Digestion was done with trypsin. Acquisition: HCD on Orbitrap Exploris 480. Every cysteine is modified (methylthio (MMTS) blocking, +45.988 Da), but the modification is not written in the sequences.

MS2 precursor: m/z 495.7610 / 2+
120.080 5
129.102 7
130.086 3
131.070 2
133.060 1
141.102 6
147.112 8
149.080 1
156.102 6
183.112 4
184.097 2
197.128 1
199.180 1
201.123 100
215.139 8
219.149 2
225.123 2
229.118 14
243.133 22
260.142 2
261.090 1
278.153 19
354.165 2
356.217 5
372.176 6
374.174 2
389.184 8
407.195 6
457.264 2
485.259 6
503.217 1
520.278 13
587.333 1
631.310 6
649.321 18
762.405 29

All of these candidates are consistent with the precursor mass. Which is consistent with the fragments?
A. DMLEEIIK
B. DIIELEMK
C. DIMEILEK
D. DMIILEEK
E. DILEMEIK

Answer: B
b and y ions matched: 1 for A, 7 for B, 3 for C, 1 for D and 5 for E.

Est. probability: 0.99
Marked peaks: 201.123 a2, 762.405 y6, 243.133 internal IE, 278.153 y2, 649.321 y5, 229.118 b2, 520.278 y4, 389.184 y3-18, 215.139 internal IE-28, 147.112 y1, 129.102 y1-18, 372.176 internal ELE, 485.259 internal IELE, 407.195 y3, 631.310 y5-18, 356.217 internal IIE, 130.086 y1-17, 354.165 internal ELE-18, 225.123 internal IE-18, 260.142 y2-18, 374.174 internal LEM, 503.217 internal ELEM, 261.090 internal EM